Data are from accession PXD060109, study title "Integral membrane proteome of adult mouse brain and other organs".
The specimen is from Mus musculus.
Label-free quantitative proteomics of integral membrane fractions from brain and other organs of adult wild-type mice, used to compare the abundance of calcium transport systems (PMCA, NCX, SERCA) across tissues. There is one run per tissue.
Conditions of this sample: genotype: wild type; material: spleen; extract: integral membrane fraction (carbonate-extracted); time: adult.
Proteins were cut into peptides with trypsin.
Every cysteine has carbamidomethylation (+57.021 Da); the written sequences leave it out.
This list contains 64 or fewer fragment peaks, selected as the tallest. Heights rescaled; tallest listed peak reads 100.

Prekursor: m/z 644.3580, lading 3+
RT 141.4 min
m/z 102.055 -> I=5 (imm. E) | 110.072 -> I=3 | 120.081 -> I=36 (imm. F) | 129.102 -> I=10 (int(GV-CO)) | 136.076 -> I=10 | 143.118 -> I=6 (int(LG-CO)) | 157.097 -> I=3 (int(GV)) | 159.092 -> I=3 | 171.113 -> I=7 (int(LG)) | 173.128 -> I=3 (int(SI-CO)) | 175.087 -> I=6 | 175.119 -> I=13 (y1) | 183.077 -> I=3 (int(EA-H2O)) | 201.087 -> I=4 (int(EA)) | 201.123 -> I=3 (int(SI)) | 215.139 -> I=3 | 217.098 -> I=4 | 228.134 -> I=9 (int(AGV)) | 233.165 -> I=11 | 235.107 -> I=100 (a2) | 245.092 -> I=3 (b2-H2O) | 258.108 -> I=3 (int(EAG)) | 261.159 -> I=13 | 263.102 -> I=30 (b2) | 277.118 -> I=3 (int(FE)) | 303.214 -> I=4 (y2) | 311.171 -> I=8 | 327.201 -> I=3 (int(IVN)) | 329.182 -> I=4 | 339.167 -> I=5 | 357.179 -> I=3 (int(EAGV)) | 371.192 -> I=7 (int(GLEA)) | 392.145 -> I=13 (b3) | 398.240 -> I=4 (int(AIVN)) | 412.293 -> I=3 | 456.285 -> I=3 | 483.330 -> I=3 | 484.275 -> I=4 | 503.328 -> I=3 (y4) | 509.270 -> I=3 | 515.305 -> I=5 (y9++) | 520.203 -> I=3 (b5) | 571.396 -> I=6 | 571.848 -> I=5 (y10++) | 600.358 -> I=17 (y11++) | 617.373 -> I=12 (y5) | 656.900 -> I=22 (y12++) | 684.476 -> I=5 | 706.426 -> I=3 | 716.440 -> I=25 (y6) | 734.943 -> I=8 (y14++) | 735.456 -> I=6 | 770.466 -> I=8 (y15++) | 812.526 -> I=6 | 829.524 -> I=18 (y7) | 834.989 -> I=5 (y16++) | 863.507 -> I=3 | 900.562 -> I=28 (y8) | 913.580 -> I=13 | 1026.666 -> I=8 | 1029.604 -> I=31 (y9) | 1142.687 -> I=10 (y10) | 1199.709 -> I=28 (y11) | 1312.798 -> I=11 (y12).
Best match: DFEAGVLGLEAIVNSIKR
Certainty: confident, 99%
Competing matches: none
Precursor mass error: -0.1 ppm | Bonds covered: 15 of 17 | Protein: Toll-like receptor 3 (Tlr3, Q99MB1) | Residues: 793-810 | Taxon: Mus musculus | Residues whose order the peaks leave open: D1-F2, S15-I16
Likely interfering peptide: FLITQILVALR (2+), giving 261.159 is b2, 571.396 is y5, 684.476 is y6, 913.580 is y8, 1026.666 is y9